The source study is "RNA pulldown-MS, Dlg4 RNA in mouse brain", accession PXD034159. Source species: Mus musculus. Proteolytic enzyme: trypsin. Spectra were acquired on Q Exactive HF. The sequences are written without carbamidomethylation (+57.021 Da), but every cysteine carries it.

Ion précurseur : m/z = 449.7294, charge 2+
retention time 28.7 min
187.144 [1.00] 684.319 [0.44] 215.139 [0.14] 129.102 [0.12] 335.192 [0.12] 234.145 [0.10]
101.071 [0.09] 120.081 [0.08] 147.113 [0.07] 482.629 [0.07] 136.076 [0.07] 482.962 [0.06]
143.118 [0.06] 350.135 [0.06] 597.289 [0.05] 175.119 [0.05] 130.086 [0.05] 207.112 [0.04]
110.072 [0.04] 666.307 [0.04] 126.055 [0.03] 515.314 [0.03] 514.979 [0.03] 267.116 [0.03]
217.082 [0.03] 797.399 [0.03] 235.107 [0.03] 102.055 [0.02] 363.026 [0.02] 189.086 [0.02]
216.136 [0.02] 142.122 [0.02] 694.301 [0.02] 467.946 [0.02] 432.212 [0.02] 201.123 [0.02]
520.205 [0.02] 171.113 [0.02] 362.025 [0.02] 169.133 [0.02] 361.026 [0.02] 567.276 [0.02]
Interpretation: TLSFDTSK
Assignment confidence: high
PTMs: none | Elemental formula: C39H63N9O15 | Precursor error: -0.1 ppm | Matched intensity: 76% | Backbone bonds with an ion: 6 of 7 | Protein match: Rab11 family-interacting protein 2 (Rab11fip2, G3XA57) | Protein positions: 275-282
Matched peaks: 187.144 -> a2 | 684.319 -> y6 | 215.139 -> b2 | 129.102 -> y1-H2O | 335.192 -> y3 | 234.145 -> y2 | 120.081 -> immonium F | 147.113 -> y1 | 350.135 -> internal-SFD | 597.289 -> y5 | 130.086 -> y1-NH3 | 207.112 -> internal-SF-CO | 666.307 -> y6-H2O | 217.082 -> internal-DT | 797.399 -> y7 | 235.107 -> internal-SF | 189.086 -> internal-TS | 216.136 -> y2-H2O | 432.212 -> y4-H2O | 201.123 -> internal-LS